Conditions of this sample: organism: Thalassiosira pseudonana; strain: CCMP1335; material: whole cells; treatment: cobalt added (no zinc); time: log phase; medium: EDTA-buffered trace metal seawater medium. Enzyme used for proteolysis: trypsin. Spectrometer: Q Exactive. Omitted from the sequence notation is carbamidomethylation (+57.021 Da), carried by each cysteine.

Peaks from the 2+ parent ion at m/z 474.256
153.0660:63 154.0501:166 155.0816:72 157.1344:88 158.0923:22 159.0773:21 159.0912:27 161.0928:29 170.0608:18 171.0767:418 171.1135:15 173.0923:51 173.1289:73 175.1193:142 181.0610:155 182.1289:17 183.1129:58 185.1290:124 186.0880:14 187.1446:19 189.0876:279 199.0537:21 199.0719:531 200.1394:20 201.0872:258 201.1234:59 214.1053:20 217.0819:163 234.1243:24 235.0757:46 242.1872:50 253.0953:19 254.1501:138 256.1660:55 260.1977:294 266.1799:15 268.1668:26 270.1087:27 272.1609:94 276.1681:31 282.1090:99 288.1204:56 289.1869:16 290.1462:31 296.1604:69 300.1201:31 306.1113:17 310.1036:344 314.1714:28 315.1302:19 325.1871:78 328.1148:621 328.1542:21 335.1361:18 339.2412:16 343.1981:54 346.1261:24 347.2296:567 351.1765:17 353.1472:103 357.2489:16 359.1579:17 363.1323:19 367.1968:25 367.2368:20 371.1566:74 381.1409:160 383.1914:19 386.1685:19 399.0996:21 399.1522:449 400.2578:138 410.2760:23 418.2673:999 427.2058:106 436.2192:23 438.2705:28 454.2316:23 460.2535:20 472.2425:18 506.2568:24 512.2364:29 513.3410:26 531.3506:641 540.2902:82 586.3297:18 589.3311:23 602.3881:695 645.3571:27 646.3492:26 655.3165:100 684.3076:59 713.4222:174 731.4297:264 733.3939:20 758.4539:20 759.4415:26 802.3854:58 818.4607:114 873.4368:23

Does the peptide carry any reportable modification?
No modifications to list.

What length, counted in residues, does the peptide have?
It has 9 residues.

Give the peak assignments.
y2	260.1977
y3	347.2296
y4	418.2673
y5	531.3506
y5++	266.1799
y6	602.3881
y7	731.4297
y8	818.4607
b2	217.0819
b3	346.1261
y2-H2O	242.1872
y4-H2O	400.2578
y4-NH3++	201.1234
y5-H2O	513.3410
y7-H2O	713.4222
b2-H2O	199.0719
b3-H2O	328.1148
b4-H2O	399.1522
b5-H2O	512.2364
a2	189.0876
internal AL-CO	157.1344
internal AS	159.0773
internal EA-CO	173.0923
internal AL	185.1290
internal EA	201.0872
internal LAS-H2O	254.1501
internal ALA	256.1660
internal SEA-H2O	270.1087
internal LAS	272.1609
internal SEA	288.1204
internal EAL-H2O	296.1604
internal EAL	314.1714
internal ALAS	343.1981

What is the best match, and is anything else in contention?
ESEALASLK (0.99)
Likely interfering peptide: SM[+15.9949]AENAFDIHDR (3+), giving y1 175.1193, b2 235.0757, y2 290.1462, b3 306.1113, y3 427.2058, y4 540.2902, y5 655.3165, y6 802.3854